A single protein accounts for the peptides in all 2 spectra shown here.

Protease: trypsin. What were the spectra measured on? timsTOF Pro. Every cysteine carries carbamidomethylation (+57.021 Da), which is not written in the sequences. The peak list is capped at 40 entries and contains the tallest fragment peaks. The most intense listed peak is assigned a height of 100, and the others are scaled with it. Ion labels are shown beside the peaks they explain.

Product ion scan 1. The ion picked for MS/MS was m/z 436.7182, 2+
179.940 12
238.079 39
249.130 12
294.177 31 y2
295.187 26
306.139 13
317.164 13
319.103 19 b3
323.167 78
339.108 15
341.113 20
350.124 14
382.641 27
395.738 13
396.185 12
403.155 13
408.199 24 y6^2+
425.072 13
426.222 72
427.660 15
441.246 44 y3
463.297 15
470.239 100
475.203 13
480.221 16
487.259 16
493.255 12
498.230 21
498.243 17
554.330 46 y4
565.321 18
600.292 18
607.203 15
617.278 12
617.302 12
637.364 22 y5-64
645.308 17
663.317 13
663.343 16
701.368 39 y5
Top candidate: GNM(+15.99)LFFK [fairly confident]

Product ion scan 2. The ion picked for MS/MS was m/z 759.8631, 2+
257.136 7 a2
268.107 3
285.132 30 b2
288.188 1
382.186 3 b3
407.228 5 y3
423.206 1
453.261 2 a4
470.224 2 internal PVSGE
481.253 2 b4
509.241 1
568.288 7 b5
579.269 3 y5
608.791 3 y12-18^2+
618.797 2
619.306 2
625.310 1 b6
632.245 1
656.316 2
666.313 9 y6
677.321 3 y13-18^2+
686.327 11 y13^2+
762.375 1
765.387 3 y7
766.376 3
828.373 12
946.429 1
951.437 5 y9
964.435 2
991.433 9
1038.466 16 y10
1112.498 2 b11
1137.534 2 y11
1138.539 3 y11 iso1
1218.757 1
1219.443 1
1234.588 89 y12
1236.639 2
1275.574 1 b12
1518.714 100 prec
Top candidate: FHPVSGEVSGDYPK [confident]

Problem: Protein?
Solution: Hemopexin (hpxb, A0A8D0ARE1, Sander lucioperca).

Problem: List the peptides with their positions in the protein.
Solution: GNMLFFK (67-73), FHPVSGEVSGDYPK (223-236).

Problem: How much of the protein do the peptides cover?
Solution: 21 of its 447 residues (5%).